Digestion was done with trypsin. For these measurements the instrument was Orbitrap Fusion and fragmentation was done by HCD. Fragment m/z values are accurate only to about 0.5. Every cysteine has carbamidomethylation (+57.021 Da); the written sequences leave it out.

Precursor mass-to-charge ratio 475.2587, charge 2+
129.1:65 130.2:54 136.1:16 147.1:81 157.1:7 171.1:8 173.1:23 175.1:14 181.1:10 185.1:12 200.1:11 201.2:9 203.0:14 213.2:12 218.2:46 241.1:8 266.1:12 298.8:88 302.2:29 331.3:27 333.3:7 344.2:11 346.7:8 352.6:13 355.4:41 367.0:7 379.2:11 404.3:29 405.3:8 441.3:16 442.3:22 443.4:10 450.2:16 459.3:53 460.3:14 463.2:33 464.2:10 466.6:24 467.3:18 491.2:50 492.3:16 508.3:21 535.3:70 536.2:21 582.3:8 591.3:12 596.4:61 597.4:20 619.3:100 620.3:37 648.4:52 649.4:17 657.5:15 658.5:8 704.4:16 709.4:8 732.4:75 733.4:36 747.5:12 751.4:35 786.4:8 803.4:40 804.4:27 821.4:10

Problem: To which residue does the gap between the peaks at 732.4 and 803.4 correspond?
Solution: With a residue mass of 71.0, alanine (A) matches the gap of 71.0.

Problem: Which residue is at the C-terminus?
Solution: It is lysine (K).

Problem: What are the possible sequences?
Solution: {"(pyro)-QEIHQLAK": 0.99}

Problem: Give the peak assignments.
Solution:
m/z 129.1: y1-H2O
m/z 147.1: y1
m/z 200.1: y2-H2O
m/z 213.2: a2
m/z 218.2: y2
m/z 241.1: b2
m/z 298.8: y5++
m/z 331.3: y3
m/z 355.4: y6++
m/z 442.3: y4-NH3
m/z 459.3: y4
m/z 460.3: y4 iso1
m/z 491.2: b4
m/z 492.3: b4 iso1
m/z 591.3: a5
m/z 596.4: y5
m/z 597.4: y5 iso1
m/z 619.3: b5
m/z 620.3: b5 iso1
m/z 704.4: a6
m/z 709.4: y6
m/z 732.4: b6
m/z 733.4: b6 iso1
m/z 786.4: b7-NH3
m/z 803.4: b7
m/z 804.4: b7 iso1

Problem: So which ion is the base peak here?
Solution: m/z 619.3 is labelled b5, which refers to the first 5 residues (QEIHQ), charge 1+.

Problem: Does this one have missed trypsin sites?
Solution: None.

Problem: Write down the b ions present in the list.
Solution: b2, b4, b5, b6 and b7.